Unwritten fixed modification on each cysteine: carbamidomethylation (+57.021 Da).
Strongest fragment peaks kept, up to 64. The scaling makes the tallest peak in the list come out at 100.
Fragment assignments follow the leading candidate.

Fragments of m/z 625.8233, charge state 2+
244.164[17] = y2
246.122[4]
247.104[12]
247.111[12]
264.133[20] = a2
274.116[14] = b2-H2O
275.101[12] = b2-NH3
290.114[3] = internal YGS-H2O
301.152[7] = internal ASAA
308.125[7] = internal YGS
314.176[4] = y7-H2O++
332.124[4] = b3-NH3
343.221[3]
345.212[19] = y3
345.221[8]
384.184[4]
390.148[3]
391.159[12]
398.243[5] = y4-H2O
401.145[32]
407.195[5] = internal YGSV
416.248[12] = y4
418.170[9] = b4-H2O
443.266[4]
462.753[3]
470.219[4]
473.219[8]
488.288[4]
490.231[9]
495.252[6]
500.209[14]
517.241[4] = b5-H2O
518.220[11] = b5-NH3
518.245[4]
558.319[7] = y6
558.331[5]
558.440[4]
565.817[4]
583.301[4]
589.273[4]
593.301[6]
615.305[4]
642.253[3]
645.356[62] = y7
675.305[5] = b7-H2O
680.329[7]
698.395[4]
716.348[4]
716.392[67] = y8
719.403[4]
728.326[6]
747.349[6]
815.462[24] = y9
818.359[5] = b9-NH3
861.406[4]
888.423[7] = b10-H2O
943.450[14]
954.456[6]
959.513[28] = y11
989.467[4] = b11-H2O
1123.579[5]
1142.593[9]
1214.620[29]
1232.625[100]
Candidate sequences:
#1 QYGSVASAAATPK | 0.99
Modified residues: none | Formula: C54H87N15O19 | Calculated monoisotopic mass: 1249.6303 Da | Protein match: protein O-GlcNAc transferase (CCNA_00118, A0A0H3C4I9) | Protein positions: 354-366 | Neutral mass: 1249.632 Da | Stretches of unproven order: Q1-Y2, G3-S4, P12-K13

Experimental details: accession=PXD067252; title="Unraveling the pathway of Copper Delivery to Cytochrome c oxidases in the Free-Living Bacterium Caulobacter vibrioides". Sample organism: Caulobacter vibrioides NA1000. The protease here was trypsin. Spectrometer: timsTOF Pro.